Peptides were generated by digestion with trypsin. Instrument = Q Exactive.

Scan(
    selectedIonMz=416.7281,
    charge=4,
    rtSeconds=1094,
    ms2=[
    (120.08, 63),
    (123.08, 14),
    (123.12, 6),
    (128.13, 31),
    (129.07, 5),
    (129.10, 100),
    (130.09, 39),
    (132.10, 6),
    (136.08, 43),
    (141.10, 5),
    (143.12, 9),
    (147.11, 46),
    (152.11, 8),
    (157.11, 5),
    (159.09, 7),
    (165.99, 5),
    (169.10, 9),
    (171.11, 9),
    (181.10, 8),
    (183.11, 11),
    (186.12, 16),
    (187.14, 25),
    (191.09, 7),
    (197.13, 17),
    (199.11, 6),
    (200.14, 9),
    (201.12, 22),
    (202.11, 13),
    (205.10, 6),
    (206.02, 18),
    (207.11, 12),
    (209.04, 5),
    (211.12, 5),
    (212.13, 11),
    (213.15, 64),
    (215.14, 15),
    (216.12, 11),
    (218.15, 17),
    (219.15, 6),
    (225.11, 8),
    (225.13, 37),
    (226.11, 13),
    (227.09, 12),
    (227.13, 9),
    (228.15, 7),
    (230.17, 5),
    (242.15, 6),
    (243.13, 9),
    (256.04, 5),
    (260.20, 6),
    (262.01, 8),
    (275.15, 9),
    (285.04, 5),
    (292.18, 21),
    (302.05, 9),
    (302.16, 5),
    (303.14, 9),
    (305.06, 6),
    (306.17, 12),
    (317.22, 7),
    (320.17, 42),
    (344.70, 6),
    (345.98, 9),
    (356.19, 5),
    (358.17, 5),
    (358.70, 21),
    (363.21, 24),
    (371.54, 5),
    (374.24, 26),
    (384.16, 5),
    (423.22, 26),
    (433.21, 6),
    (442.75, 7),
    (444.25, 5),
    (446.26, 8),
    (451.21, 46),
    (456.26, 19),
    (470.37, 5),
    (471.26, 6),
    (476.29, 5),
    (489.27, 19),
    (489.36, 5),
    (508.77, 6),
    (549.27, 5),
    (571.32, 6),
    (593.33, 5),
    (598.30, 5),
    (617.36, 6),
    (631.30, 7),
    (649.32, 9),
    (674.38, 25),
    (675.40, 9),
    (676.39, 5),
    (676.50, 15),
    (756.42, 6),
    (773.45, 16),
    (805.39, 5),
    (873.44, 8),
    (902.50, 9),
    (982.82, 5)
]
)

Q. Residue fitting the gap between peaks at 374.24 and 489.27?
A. gap=115.03; residue=aspartate (D); residue mass=115.03

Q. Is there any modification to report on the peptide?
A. No, there is none to report.

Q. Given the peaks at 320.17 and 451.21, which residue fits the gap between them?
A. Observed difference: 131.04. Matching residue: methionine (M). Residue mass: 131.04.

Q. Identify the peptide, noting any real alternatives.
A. RYMPTIEVGKDGGLK (99%)

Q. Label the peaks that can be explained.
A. 129.10 = y1-H2O; 130.09 = y1-NH3; 136.08 = imm Y; 147.11 = y1; 260.20 = y2; 292.18 = a2; 303.14 = b2-NH3; 317.22 = y3; 320.17 = b2; 374.24 = y4; 423.22 = a3; 433.21 = b3-H2O; 442.75 = y9-H2O++; 451.21 = b3; 471.26 = y5-H2O; 489.27 = y5; 617.36 = y6; 631.30 = b5-H2O; 649.32 = b5; 674.38 = y7; 756.42 = y8-NH3; 773.45 = y8; 873.44 = b7-H2O; 902.50 = y9

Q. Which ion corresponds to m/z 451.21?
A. For m/z 451.21, the assignment is b3: the first 3 residues (RYM), charge 1+.